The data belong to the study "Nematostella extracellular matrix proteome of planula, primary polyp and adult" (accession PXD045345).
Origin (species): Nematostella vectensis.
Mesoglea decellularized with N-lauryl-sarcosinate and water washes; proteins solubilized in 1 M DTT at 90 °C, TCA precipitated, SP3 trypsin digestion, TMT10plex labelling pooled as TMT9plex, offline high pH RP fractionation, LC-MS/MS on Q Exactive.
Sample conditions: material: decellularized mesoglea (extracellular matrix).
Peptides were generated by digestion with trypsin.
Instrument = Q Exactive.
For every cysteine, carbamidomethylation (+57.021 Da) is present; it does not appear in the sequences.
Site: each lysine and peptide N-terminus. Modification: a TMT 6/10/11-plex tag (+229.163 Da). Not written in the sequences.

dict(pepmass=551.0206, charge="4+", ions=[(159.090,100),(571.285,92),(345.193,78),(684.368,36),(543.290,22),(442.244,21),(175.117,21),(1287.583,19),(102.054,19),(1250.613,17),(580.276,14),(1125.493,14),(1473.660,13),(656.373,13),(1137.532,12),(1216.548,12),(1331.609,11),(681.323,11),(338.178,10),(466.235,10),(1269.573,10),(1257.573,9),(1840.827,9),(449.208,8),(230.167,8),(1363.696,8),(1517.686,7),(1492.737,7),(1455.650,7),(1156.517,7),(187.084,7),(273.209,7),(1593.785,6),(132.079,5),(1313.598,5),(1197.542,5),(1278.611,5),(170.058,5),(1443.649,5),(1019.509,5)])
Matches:
  DPELWASVLLETNQYR, carrying a calcium ion in place of two protons (+37.947 Da) at an undetermined site, probability 0.90
Protein match: Clathrin heavy chain (NEMVEDRAFT_v1g163153, A7RVC0); Species: Nematostella vectensis; Precursor neutral mass: 2200.053 Da
Fragment assignments:
* 102.054 = imm E
* 159.090 = imm W
* 175.117 = y1
* 230.167 = cleaved tag
* 338.178 = y2
* 345.193 = b1
* 442.244 = b2
* 449.208 = y3-NH3
* 466.235 = y3
* 543.290 = a3
* 571.285 = b3
* 580.276 = y4
* 656.373 = a4
* 681.323 = y5
* 684.368 = b4
* 1156.517 = y9-NH3
* 1313.598 = y11-H2O
* 1331.609 = y11
* 1517.686 = y12